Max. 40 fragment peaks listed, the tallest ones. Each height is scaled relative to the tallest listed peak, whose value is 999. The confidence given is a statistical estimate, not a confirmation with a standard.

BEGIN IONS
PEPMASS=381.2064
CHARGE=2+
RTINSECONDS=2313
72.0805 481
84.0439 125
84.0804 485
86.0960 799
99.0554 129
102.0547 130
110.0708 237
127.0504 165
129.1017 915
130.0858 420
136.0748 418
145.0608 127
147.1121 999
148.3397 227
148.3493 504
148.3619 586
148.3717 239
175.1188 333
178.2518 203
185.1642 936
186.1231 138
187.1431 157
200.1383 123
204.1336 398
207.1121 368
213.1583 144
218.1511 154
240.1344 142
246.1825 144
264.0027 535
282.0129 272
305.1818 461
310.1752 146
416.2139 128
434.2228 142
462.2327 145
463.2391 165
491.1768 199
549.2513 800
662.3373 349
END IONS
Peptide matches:
* VIDETGK [99%]
Modifications: none
Molecular formula: C32H56N8O13
Matched intensity: 59%
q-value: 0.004
Identified fragments:
  147.1121 y1
  204.1336 y2
  305.1818 y3
  434.2228 y4
  549.2513 y5
  662.3373 y6
  213.1583 b2
  129.1017 y1-18
  130.0858 y1-17
  186.1231 y2-18
  416.2139 y4-18
  310.1752 b3-18
  185.1642 a2
  72.0805 V immonium
  84.0439 E-18 immonium
  84.0804 K-17 immonium
  86.0960 L/I immonium
  102.0547 E immonium

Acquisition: The protease used was trypsin. Fragmentation technique: HCD.